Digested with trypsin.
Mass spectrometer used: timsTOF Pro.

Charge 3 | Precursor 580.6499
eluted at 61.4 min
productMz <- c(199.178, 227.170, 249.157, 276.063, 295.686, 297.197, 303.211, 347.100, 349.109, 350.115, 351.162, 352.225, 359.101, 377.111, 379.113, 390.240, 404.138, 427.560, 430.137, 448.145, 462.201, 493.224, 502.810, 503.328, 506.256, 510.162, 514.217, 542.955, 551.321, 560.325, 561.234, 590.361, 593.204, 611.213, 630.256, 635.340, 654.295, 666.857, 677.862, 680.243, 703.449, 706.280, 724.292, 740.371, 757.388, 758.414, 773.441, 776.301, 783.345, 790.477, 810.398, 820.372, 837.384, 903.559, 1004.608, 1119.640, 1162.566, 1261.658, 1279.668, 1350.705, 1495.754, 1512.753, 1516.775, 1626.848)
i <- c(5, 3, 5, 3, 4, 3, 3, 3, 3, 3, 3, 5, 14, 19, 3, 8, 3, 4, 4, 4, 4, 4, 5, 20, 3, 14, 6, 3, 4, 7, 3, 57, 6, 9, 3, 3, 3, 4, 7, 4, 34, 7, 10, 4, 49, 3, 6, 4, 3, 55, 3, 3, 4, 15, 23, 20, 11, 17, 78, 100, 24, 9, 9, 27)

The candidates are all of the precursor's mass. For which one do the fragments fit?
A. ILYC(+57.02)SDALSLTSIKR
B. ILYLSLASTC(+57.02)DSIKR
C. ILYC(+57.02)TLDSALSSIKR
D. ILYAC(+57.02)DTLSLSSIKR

Option D. Match counts for b and y ions: 6 for A, 8 for B, 10 for C and 18 for D.

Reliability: 99%
Peaks accounted for: a2+ 199.178 | int. C(+57.02)D 276.063 | y5++ 295.686 | y2+ 303.211 | int. AC(+57.02)D 347.100 | y6++ 352.225 | int. C(+57.02)DT-H2O 359.101 | int. C(+57.02)DT 377.111 | b3+ 390.240 | y9++ 502.810 | y4+ 503.328 | int. YAC(+57.02)D 510.162 | y14+++ 542.955 | y10-H2O++ 551.321 | y10++ 560.325 | y5+ 590.361 | y12-H2O++ 666.857 | y6+ 703.449 | y13++ 757.388 | y7-NH3+ 773.441 | y7+ 790.477 | b7+ 837.384 | y8+ 903.559 | y9+ 1004.608 | y10+ 1119.640 | y11-H2O+ 1261.658 | y11+ 1279.668 | y12+ 1350.705 | y13-H2O+ 1495.754 | y14+ 1626.848